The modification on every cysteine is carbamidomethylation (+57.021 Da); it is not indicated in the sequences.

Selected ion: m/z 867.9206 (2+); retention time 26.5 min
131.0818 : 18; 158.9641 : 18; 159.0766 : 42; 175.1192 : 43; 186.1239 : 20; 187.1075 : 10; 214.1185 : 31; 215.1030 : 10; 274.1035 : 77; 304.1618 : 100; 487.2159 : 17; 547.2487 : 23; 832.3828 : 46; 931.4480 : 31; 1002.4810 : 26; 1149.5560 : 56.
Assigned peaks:
175.1192,y1+
304.1618,y2+
547.2487,y5+
832.3828,y8+
931.4480,y9+
1002.4810,y10+
1149.5560,y11+
159.0766,b2+
274.1035,b3+
487.2159,b5+
131.0818,a2+
186.1239,internal-VN-CO
187.1075,internal-DV-CO
214.1185,internal-VN
215.1030,internal-DV
Best hit: SADVNVFAVGVEGADER, probability 99%
Mods: none; Precursor error: +2.7 ppm; Intensity explained: 97%

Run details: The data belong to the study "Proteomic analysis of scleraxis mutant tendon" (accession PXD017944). Organism(s): Mus musculus. The sample: material: plantaris tendon; genotype: scleraxis mutant; treatment: mechanical overload; time: 14 days overload; extract: 4 M guanidine-HCl soluble fraction. The protein sample was treated with trypsin for digestion. Data acquired on Q Exactive.